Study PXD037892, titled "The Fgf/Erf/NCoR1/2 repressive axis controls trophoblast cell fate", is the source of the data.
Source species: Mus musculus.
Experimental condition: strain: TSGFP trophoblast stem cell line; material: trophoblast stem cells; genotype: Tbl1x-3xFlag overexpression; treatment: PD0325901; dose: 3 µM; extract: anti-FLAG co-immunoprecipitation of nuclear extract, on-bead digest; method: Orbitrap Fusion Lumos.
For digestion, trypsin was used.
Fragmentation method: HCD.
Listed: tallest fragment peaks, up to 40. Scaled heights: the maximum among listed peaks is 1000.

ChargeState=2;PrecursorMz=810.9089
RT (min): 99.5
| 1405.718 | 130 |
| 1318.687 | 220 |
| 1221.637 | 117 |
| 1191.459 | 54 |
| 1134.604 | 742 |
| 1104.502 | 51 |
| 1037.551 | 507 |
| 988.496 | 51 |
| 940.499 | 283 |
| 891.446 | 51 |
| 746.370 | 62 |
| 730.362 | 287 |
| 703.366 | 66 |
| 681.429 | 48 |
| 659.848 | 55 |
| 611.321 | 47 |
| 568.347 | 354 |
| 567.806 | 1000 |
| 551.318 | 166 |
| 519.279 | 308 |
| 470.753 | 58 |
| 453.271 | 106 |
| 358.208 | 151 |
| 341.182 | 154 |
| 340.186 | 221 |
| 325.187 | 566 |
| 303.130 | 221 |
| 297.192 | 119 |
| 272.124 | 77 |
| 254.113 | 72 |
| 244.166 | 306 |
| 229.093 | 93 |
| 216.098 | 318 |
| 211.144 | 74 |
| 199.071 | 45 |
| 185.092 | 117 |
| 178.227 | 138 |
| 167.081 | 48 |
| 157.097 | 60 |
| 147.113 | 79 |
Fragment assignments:
| m/z | ion |
|---|---|
| 147.113 | y1 |
| 157.097 | int SP-CO |
| 167.081 | int SP-H2O |
| 185.092 | int SP |
| 199.071 | b2-NH3 |
| 211.144 | int PL |
| 216.098 | b2 |
| 254.113 | int SPS-H2O |
| 272.124 | int SPS |
| 303.130 | b3 |
| 340.186 | int LPE |
| 470.753 | y8++ |
| 519.279 | y9++ |
| 567.806 | y10++ |
| 611.321 | y11++ |
| 659.848 | y12++ |
| 703.366 | y13++ |
| 730.362 | y6 |
| 940.499 | y8 |
| 1037.551 | y9 |
| 1134.604 | y10 |
| 1221.637 | y11 |
| 1318.687 | y12 |
| 1405.718 | y13 |
Proposed sequence: SQSPSPPPLPEDLEK
Conf.: confident, 99%
Other contenders: nothing close
Error: -0.6 ppm
Intensity explained: 68%
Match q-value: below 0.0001
From protein: Apoptotic chromatin condensation inducer in the nucleus (Acin1, Q9JIX8)
Protein's organism: Mus musculus
Precursor neutral mass: 1619.803 Da